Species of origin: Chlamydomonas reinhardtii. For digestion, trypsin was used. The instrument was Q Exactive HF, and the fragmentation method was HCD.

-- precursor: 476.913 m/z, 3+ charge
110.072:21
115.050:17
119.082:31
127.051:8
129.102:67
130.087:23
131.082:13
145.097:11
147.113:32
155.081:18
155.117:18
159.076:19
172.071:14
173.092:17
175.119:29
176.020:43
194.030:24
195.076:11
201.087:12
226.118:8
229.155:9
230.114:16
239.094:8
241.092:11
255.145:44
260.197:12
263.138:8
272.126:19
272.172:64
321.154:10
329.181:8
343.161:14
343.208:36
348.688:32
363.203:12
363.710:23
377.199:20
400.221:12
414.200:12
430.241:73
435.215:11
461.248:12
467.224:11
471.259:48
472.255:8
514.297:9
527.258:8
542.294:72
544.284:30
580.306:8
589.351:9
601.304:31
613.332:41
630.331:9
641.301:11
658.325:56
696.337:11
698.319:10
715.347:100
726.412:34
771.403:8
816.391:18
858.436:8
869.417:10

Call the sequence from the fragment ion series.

The 3+ precursor ion, m/z 476.913, has neutral mass 1427.717 Da.

Start at 19.018 (water plus a proton) and follow the y series from the C-terminus:
y1 175.119: +156.101 = R
y2 272.172: +97.053 = P
y3 343.208: +71.036 = A
y4 430.241: +87.033 = S
y5 544.284: +114.043 = N
y6 601.304: +57.020 = G
y7 658.325: +57.021 = G
y8 715.347: +57.022 = G
y9 816.391: +101.044 = T
From the last y ion to the intact peptide (MH+): 612.33 = a gap, not read here

b series read N-terminus first; origin at a proton (1.007):
b ion 329.181: +328.174 = a gap, not read here
b ion 400.221: +71.040 = A
b ion 471.259: +71.038 = A
b ion 542.294: +71.035 = A
b ion 613.332: +71.038 = A
b ion 771.403: +158.071 = a gap that may be A + S, or G + T (this step gives no order)

That gives [328.174 Da]AAAATGGGNSAPR; these steps do not settle the rest.

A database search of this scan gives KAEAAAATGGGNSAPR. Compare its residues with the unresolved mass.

328.174: KAE, 328.175 by calculation
Total: 1427.712 Da calculated, 1427.717 Da from the precursor.

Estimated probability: 99%
Matched peaks:
175.119 y1 +R
272.172 y2 +P
343.208 y3 +A
430.241 y4 +S
544.284 y5 +N
601.304 y6 +G
658.325 y7 +G
715.347 y8 +G
816.391 y9 +T
329.181 b3 +KAE
400.221 b4 +A
471.259 b5 +A
542.294 b6 +A
613.332 b7 +A
771.403 b9 +TG
255.145 y2-NH3
527.258 y5-NH3
641.301 y7-NH3
321.154 y7-NH3++
698.319 y8-NH3
869.417 y10-H2O
435.215 y10-H2O++
263.138 b6-NH3++
348.688 b8-H2O++
377.199 b9-H2O++
514.297 a6
115.050 int. GG
131.082 int. TG-CO
145.097 int. AT-CO
155.081 int. AT-H2O
159.076 int. TG
172.071 int. GN
173.092 int. AT
201.087 int. AE
230.114 int. ATG
272.126 int. AEA
343.161 int. AEAA